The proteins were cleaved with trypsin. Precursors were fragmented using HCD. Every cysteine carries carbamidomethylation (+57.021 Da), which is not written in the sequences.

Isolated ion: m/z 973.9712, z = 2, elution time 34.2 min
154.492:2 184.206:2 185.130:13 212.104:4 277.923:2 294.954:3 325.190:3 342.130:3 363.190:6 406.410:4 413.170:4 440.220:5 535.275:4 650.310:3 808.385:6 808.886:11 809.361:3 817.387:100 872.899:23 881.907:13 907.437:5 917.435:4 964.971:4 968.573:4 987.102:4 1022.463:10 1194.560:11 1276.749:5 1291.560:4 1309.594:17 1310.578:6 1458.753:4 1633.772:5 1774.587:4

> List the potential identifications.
{"IAEPNLDTADKEDTASEK": 0.99}

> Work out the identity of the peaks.
185.130 → b2
212.104 → internal PN
325.190 → internal PNL
363.190 → y3
440.220 → internal PNLD
535.275 → y5
650.310 → y6
808.385 → y15-H2O++
808.886 → y15-NH3++
817.387 → y15++
872.899 → y16-H2O++
881.907 → y16++
907.437 → y8
917.435 → y17++
964.971 → p-H2O++
1022.463 → y9
1194.560 → y11
1291.560 → y12-H2O
1309.594 → y12
1633.772 → y15

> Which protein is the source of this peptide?
EEIG family member 2 (EEIG2, Q5T8I3), residues 261 to 278.

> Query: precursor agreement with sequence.
Theory gives m/z 973.9631; the error is then +8.3 ppm.